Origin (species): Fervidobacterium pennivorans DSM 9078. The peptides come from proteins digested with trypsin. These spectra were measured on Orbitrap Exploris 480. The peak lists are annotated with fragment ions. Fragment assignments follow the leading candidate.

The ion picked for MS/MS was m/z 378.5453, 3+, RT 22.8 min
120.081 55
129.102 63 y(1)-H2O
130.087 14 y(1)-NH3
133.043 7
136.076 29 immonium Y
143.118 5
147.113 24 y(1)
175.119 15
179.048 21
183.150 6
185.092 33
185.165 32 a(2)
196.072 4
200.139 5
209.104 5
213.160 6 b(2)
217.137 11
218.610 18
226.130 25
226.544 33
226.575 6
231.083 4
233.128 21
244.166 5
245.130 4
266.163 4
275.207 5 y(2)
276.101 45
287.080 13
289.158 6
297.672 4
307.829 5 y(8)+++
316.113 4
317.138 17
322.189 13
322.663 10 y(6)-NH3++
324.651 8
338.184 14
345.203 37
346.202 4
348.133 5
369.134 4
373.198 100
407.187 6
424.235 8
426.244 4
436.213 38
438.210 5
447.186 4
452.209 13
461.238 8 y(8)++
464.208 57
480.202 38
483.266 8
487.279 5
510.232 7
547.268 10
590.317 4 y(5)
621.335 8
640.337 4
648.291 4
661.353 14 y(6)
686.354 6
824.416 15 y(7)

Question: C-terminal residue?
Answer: Lysine (K).

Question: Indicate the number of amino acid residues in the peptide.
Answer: Peptide length = 10 residues.

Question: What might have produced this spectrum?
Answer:
  LVPYADEAKK: 99%